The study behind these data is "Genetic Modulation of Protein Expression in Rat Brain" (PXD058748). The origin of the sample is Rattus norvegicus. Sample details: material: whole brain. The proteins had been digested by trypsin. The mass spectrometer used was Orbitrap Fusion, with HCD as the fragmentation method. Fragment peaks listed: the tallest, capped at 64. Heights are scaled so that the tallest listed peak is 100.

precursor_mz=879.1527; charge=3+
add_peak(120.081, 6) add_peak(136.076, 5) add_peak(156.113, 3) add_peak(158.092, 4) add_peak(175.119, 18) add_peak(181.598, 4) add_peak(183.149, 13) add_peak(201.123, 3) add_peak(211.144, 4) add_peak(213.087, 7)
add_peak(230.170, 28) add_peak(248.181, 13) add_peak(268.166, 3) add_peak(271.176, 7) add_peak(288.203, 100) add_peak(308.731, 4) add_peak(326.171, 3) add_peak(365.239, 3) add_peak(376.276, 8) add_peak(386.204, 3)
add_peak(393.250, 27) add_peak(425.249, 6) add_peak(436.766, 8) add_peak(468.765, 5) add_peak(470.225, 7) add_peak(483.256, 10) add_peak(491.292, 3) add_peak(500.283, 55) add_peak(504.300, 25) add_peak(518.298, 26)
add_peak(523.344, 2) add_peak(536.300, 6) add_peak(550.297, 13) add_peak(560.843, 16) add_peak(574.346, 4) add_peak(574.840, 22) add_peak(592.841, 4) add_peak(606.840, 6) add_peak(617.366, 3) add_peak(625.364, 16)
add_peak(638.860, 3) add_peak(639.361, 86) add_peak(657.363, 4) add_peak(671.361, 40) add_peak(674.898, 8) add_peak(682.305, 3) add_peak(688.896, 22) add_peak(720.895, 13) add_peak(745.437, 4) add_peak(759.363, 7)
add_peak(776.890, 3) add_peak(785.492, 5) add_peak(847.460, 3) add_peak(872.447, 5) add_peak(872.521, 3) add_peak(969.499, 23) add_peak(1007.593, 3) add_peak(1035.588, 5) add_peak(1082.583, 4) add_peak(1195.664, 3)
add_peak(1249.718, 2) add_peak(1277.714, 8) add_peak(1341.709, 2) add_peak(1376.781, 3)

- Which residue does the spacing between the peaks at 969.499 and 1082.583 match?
  A difference of 113.084 is observed; it matches leucine or isoleucine (L/I), residue mass 113.084.

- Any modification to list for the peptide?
  Yes, report a TMT 6/10/11-plex tag on the N-terminus, oxidation on M1 and a TMT 6/10/11-plex tag on K2.

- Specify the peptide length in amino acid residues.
  It contains 19 residues.

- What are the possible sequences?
  (tmt)-M(ox)K(tmt)DSYIEVLLPLGSDPDLR
Probability: 99%

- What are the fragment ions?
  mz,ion
288.203,y2
639.361,y12-NH3(2+)
500.283,y4
671.361,b7(2+)
230.170,cleaved tag
969.499,y9
175.119,y1
720.895,b8(2+)
183.149,internal LP-CO
550.297,b5(2+)
483.256,y4-NH3
1277.714,y12-NH3
213.087,internal DP
759.363,y7
470.225,internal PLGSD
271.176,y2-NH3
606.840,b6(2+)
425.249,b3(2+)
872.447,y8
785.492,b3-CH4SO
468.765,b4(2+)
136.076,imm Y
1035.588,b5-CH4SO
211.144,internal LP
158.092,y1-NH3
1082.583,y10
386.204,y3-NH3
326.171,internal PDL
638.860,y12-H2O(2+)
1195.664,y11
268.166,internal PLG
872.521,b4-CH4SO
1376.781,b8-CH4SO
1341.709,b7

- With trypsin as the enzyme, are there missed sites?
  Count: 1. Location: after K2.

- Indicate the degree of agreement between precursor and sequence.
  The calculated m/z comes out at 879.1521, for an error of +0.7 ppm.

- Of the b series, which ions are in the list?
  b3, b4, b5, b6, b7 and b8.

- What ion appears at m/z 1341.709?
  m/z 1341.709: b7, the first 7 residues (MKDSYIE), charge 1+.